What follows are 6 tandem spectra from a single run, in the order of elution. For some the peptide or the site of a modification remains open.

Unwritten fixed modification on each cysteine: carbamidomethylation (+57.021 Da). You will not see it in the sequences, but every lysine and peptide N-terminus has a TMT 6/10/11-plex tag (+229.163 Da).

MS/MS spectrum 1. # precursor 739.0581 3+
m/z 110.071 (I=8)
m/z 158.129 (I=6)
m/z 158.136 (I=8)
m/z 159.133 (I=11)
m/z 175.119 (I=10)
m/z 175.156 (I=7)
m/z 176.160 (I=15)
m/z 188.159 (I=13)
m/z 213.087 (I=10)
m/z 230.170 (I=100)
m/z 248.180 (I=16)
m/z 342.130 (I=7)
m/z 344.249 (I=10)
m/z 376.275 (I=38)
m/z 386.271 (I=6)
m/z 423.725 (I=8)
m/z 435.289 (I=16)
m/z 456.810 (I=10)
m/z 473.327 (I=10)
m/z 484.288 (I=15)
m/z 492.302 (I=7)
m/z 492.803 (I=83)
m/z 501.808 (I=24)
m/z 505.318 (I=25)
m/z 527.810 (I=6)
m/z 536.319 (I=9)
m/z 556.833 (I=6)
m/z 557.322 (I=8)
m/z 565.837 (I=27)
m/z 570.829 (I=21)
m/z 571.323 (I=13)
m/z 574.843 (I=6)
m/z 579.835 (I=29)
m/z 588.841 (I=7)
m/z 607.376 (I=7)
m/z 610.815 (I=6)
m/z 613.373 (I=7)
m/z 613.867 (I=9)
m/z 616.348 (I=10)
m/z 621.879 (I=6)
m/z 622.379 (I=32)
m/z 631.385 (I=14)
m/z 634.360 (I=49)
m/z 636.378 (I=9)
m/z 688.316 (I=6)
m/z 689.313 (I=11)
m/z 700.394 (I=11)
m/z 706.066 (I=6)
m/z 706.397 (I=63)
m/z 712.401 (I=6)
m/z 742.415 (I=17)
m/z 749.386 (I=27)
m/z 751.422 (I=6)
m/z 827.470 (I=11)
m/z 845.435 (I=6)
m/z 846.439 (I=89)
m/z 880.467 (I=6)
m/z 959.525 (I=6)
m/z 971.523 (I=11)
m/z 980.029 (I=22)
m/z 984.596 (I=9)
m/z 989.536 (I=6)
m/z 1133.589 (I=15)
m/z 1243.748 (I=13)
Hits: {"RKGS(+79.97)DSSIPDEEK": "98%"}
Monoisotopic mass: 2214.1502 Da; Order not shown by the fragments: K2-D5
Explained peaks:
230.170  tag ion
846.439  y5
492.803  b5-98^2
706.397  precursor-98^3
634.360  y3
376.275  y1
579.835  b7-98^2
749.386  y4
505.318  y2
742.415  b10-98^2
435.289  b4-98^2
1133.589  y8
213.087  int. PD
616.348  y3-18
984.596  b5-98
636.378  b8-98^2
536.319  b6-98^2
423.725  y5^2
342.130  int. PDE
386.271  b1
959.525  y6

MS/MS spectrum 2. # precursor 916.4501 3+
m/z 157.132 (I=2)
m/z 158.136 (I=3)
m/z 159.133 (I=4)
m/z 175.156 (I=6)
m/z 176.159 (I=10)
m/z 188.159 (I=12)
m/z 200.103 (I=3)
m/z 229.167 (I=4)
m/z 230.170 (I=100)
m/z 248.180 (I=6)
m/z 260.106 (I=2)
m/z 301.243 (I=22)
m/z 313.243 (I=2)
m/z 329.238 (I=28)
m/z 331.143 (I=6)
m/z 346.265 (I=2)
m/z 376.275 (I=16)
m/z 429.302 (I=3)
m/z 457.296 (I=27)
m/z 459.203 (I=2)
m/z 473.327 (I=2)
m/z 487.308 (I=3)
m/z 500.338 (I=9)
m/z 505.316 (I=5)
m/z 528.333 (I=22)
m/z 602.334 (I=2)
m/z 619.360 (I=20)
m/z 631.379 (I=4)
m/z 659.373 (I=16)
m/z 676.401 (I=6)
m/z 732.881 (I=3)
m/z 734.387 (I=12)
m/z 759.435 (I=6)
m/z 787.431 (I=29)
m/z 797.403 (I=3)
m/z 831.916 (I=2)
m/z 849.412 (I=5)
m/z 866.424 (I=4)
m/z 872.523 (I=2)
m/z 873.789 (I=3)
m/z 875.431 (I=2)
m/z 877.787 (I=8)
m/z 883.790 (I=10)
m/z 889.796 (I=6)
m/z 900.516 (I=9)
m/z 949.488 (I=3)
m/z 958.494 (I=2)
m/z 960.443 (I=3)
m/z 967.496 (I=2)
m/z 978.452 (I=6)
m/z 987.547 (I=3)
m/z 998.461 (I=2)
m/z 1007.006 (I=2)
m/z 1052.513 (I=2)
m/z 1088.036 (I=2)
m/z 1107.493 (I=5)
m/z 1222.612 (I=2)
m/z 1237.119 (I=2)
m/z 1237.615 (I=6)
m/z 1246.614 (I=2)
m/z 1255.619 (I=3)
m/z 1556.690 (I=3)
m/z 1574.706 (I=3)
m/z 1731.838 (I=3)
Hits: {"VQAMQISS(+79.97)EKEEDDNEK": "98%"}
Monoisotopic mass: 2746.3341 Da; Order not shown by the fragments: none
Explained peaks:
230.170  tag ion
787.431  b5
329.238  b1
457.296  b2
301.243  a1
528.333  b3
619.360  y3
376.275  y1
659.373  b4
734.387  y4
883.790  precursor-98^3
900.516  b6
500.338  a3
978.452  y6
331.143  int. QAM
759.435  a5
505.316  y2
849.412  y5
1107.493  y7
631.379  a4
732.881  y8^2
429.302  a2
797.403  y9^2
487.308  y2-18
987.547  b7
200.103  int. QA
960.443  y6-18
872.523  a6
260.106  int. MQ
459.203  int. QAMQ
602.334  y3-17
831.916  y10-98^2
875.431  y11-98^2
958.494  b13-98^2

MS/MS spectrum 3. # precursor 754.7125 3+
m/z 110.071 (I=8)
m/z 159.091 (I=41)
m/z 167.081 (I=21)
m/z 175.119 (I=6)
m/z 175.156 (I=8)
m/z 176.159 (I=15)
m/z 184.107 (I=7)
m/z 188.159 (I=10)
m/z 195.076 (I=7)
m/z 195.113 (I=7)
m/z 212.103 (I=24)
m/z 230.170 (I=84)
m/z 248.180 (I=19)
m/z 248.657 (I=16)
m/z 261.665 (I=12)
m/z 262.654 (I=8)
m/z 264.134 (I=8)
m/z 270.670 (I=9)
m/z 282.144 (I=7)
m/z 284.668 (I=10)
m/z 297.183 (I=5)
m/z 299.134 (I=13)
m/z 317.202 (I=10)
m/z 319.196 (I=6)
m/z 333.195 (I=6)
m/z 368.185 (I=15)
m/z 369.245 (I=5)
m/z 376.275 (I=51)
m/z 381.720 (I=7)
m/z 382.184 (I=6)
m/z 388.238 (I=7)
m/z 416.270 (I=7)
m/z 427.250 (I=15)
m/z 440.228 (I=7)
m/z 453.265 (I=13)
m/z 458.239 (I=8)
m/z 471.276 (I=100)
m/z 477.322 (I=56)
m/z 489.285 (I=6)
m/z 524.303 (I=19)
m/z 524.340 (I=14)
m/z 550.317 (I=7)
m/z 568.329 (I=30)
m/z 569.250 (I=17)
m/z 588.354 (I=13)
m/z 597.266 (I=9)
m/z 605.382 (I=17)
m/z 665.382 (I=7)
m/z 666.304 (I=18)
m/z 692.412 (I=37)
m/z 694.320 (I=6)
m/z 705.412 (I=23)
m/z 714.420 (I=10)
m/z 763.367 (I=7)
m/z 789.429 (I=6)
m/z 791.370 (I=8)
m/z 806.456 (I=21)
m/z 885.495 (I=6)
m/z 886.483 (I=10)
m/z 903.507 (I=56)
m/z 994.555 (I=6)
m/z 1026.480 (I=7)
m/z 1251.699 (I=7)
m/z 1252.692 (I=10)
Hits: {"GTT(+79.97)PPPPSWEPNSQTK": "98%"}
Monoisotopic mass: 2261.1135 Da; Order not shown by the fragments: G1-T2, P5-E10
Explained peaks:
471.276  b3-98
230.170  tag ion
903.507  y6
477.322  y2
376.275  y1
159.091  W immonium
692.412  y4
568.329  b4-98
212.103  int. PN
806.456  y5
666.304  b4
569.250  b3
605.382  y3
588.354  y3-17
299.134  int. PNS
886.483  y6-17
597.266  int. PPSWE
264.134  int. PPS-18
184.107  int. PN-28
1026.480  b8-18
195.113  int. PP
282.144  int. PPS
665.382  b5-98
388.238  b2
789.429  y5-17
885.495  y6-18
694.320  int. PPPSWE

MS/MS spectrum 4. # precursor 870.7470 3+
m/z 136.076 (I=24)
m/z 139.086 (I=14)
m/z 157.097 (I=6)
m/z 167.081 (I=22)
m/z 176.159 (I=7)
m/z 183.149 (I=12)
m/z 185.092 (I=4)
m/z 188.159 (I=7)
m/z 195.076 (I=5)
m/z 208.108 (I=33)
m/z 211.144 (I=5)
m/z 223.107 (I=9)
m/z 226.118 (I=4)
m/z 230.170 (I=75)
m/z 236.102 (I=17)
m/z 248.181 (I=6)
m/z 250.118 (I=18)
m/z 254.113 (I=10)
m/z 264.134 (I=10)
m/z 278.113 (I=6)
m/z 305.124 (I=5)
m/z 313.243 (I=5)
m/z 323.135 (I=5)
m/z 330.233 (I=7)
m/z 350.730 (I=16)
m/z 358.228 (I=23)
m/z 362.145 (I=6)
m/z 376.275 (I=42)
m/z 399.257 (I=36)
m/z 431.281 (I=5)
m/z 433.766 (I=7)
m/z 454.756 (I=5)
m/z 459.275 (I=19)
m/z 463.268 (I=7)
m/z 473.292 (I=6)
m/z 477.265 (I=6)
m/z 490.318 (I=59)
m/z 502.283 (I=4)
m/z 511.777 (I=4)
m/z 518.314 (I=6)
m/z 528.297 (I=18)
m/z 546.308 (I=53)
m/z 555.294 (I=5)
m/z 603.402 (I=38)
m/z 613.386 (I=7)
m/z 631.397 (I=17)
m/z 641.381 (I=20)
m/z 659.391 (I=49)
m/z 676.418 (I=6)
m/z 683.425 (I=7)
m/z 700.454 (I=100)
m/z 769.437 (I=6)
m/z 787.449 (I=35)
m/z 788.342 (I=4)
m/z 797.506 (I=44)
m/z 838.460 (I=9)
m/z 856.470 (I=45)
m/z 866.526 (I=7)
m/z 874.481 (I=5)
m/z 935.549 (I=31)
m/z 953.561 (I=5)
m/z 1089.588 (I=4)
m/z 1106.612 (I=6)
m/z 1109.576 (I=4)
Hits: {"QTSIQS(+79.97)PSSYGNSS(+79.97)PPLNK": "65%", "QTSIQSPSS(+79.97)YGNSS(+79.97)PPLNK": "10%", "QTSIQSPS(+79.97)SYGNSS(+79.97)PPLNK": "10%"}
Same sequence; the site is what is uncertain.
Explained peaks (best match):
700.454  y4
230.170  tag ion
490.318  y2
546.308  b3
659.391  b4
856.470  b6-98
797.506  y5
376.275  y1
603.402  y3
399.257  y5^2
787.449  b5
136.076  Y immonium
358.228  b1
167.081  int. PS-18
641.381  b4-18
459.275  b2
528.297  b3-18
631.397  a4
350.730  y4^2
183.149  int. PL-28
866.526  y6-98
683.425  y4-17
330.233  a1
433.766  y6-98^2
518.314  a3
473.292  y2-17
769.437  b5-18
157.097  int. PS-28
211.144  int. PL
431.281  a2
953.561  y7-98
185.092  int. PS

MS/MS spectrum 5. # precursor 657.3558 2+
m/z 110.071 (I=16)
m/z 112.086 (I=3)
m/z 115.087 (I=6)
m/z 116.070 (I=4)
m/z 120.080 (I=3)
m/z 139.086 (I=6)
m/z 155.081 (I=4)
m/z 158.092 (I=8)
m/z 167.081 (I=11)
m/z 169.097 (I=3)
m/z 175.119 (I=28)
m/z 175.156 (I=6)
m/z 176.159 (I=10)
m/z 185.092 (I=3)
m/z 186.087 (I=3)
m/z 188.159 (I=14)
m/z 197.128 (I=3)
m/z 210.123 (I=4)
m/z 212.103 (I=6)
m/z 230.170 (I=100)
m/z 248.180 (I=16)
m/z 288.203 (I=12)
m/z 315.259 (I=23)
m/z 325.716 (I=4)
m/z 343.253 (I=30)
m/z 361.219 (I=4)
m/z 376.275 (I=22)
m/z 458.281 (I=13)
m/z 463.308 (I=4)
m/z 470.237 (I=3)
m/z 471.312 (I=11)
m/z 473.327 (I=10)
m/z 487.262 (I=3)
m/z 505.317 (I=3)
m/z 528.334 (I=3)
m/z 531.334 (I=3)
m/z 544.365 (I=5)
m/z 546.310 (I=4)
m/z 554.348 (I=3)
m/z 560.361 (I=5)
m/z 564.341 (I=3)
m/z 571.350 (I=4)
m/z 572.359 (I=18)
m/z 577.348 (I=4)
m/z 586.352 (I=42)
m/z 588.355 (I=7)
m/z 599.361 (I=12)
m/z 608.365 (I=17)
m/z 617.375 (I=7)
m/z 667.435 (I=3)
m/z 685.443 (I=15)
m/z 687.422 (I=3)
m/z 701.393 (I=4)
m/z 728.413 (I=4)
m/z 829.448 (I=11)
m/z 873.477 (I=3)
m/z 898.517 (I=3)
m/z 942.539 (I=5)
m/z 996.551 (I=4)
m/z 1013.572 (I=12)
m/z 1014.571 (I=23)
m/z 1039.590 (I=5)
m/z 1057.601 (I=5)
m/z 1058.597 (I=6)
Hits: {"IQTLTS(+79.97)SVR": "75%", "IQTLT(+79.97)SSVR": "20%"}
Same sequence; the site is what is uncertain.
Explained peaks (best match):
230.170  tag ion
343.253  b1
175.119  y1
315.259  a1
572.359  b3
608.365  precursor-98^2
685.443  b4
471.312  b2
158.092  y1-17
544.365  a3
942.539  b7-98
361.219  y3
873.477  y8-98
112.086  R-17 immonium
554.348  b3-18
667.435  b4-18

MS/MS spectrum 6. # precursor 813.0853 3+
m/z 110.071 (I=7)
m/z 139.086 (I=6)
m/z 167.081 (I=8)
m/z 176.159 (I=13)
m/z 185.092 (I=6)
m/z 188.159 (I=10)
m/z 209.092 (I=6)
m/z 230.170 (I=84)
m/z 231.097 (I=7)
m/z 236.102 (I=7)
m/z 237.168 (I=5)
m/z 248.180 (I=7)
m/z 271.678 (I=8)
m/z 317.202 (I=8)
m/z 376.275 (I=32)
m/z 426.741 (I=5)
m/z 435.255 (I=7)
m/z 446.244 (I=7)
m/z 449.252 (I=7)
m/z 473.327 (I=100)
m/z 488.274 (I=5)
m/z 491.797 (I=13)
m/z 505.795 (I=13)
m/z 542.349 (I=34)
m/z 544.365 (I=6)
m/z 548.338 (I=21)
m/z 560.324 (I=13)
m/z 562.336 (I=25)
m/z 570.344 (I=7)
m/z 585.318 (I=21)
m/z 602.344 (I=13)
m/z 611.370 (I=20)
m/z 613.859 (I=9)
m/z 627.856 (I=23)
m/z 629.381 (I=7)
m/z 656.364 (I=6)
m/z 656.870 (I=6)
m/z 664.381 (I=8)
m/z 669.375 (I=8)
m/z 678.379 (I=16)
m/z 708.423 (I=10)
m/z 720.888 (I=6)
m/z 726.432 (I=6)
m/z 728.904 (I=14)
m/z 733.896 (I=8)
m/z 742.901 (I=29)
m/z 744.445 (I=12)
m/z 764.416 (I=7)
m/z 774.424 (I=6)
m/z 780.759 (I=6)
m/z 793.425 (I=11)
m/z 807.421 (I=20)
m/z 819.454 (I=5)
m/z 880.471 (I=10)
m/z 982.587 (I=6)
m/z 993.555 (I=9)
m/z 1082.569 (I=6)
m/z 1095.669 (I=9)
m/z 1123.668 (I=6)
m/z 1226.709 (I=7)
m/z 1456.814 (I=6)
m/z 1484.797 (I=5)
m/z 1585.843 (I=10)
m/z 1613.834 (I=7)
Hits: {"SERPPTILMTEEPSS(+79.97)PK": "99%"}
Monoisotopic mass: 2436.2377 Da; Order not shown by the fragments: P4-T6, P13-S15
Explained peaks:
473.327  y2
230.170  tag ion
542.349  y3-98
376.275  y1
742.901  b11^2
562.336  b8^2
627.856  b9^2
585.318  b3-17
807.421  b12^2
678.379  b10^2
505.795  b7^2
602.344  b3
1585.843  a12
880.471  b6-17
1095.669  a8
993.555  b7-17
733.896  b11-18^2
669.375  b10-18^2
271.678  y3-98^2
317.202  b1
167.081  int. PS-18
449.252  b6^2
231.097  int. TE
629.381  y4-98
1613.834  b12
446.244  b2
726.432  y5-98
185.092  int. PS
1123.668  b8
1484.797  b11
237.168  y2^2

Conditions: Derived from Homo sapiens. Recorded for this sample: material: biliary tract cancer cells; strain: KKU-213; time: 30 min; extract: Fe(III)-IMAC phosphopeptide enrichment. The proteins were cleaved with trypsin. Acquired on Q Exactive.